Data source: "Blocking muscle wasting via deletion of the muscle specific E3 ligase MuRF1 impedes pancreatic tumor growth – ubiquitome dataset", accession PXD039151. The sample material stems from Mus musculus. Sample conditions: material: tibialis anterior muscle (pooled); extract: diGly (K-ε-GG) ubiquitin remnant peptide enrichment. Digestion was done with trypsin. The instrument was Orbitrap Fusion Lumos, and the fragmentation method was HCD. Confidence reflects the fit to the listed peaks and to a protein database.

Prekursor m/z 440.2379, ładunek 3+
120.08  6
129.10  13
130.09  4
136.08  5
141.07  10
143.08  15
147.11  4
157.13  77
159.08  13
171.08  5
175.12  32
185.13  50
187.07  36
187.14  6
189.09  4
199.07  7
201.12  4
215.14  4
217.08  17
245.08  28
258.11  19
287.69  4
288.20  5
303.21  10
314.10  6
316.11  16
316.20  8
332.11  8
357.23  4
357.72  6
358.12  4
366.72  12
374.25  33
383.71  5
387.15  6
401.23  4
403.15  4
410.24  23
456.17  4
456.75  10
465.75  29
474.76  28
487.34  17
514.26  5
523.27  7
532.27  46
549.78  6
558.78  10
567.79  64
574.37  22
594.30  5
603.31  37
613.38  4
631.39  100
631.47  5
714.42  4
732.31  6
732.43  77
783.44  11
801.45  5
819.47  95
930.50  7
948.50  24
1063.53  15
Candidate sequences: {"LAADESTGSIAKR": "99%"}
PTMs: none | Elemental formula: C54H95N17O21 | Monoisotopic mass: 1317.6888 Da | Explained intensity: 91% | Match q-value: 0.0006 | Peptide ends: one end was not made by the enzyme | Stretches of unproven order: none
Peak annotations:
141.07 → int. TG-H2O
143.08 → int. AA
157.13 → a2+
159.08 → int. TG
171.08 → int. ST-H2O
175.12 → y1+
185.13 → b2+
187.07 → int. AD
189.09 → int. ST
199.07 → int. ES-H2O
201.12 → int. SI
217.08 → int. ES
245.08 → int. DE
258.11 → int. AAD
287.69 → y5++
303.21 → y2+
314.10 → int. DES-H2O
316.11 → int. ADE
316.20 → y6++
332.11 → int. DES
357.23 → y3-NH3+
357.72 → y7-H2O++
366.72 → y7++
374.25 → y3+
387.15 → int. AADE
401.23 → y8-H2O++
403.15 → int. ADES
410.24 → y8++
465.75 → y9-H2O++
474.76 → y9++
487.34 → y4+
523.27 → y10-H2O++
532.27 → y10++
558.78 → y11-H2O++
567.79 → y11++
574.37 → y5+
594.30 → y12-H2O++
603.31 → y12++
613.38 → y6-H2O+
631.39 → y6+
714.42 → y7-H2O+
732.43 → y7+
801.45 → y8-H2O+
819.47 → y8+
930.50 → y9-H2O+
948.50 → y9+
1063.53 → y10+